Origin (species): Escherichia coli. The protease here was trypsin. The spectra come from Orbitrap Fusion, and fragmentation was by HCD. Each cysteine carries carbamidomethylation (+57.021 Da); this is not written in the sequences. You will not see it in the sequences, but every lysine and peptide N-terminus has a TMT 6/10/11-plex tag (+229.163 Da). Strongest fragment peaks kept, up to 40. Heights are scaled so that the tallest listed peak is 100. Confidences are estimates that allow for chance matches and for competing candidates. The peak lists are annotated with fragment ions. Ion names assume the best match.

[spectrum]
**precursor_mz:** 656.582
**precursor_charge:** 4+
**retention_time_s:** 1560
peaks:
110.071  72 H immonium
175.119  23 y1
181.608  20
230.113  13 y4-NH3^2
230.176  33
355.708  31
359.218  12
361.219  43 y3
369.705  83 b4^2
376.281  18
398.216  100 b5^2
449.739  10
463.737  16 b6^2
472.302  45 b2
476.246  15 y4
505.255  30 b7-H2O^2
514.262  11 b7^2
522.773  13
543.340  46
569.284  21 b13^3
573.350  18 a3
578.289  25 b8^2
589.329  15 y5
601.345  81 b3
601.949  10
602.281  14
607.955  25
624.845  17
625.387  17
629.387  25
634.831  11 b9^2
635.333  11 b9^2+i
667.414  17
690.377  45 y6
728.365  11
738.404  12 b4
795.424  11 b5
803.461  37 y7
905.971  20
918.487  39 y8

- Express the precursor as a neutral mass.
  M = (m/z − 1.00728) × 4 = 2622.299 Da.

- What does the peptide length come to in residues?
  21 residues long.

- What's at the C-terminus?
  Arginine, i.e. R.

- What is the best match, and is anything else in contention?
  LEEHGMTQLGENHDITLDVSR - near certain